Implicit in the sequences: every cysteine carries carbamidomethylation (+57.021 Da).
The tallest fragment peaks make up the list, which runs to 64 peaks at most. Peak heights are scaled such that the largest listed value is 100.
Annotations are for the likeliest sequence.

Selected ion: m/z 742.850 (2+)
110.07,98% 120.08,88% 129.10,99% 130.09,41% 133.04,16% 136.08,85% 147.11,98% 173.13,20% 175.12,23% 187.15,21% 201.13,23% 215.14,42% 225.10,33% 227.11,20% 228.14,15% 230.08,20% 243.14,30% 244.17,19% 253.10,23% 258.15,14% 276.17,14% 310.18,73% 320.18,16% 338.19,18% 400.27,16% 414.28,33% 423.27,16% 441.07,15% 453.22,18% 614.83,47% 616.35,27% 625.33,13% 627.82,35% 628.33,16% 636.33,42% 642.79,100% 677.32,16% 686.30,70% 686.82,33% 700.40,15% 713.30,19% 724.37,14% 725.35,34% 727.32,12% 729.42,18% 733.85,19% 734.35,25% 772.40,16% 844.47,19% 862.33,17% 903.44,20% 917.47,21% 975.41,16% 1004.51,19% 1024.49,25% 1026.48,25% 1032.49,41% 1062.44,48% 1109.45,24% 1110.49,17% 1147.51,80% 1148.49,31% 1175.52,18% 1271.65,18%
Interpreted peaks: 147.11 y1 +K, 310.18 y2 +Y, 423.27 y3 +I, 625.33 y5 +SD, 772.40 y6 +F, 903.44 y7 +M, 1032.49 y8 +E, 1147.51 y9 +D, 642.79 y10 2+ +H, 686.30 y11 2+ +S, 201.13 b2 +IS, 338.19 b3 +H, 453.22 b4 +D, 713.30 b6 +EM, 1062.44 b9 +FSD, 1175.52 b10 +I, 129.10 y1-H2O, 130.09 y1-NH3, 320.18 b3-H2O, 173.13 a2, 733.85 parent-H2O 2+, 225.10 int SH, 253.10 int HD, 110.07 immonium H, 120.08 immonium F, 136.08 immonium Y, 734.35 parent-H2O 2+ M+1
Ranked matches:
1) ISHDEMFSDIYK, confident, 99%
Elemental formula: C66H97N15O22S
Calculated mass: 1483.6653 Da
Explained intensity: 59%
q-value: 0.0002
Organism: Homo sapiens
Termini: one end was not made by the enzyme

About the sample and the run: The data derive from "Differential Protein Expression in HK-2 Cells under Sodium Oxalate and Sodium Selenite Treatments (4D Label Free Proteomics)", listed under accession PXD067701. The sample derives from Homo sapiens. Conditions of this sample: strain: HK-2; material: cells; treatment: sodium oxalate. enzyme=trypsin. Fragment spectra were generated by HCD and measured on Q Exactive.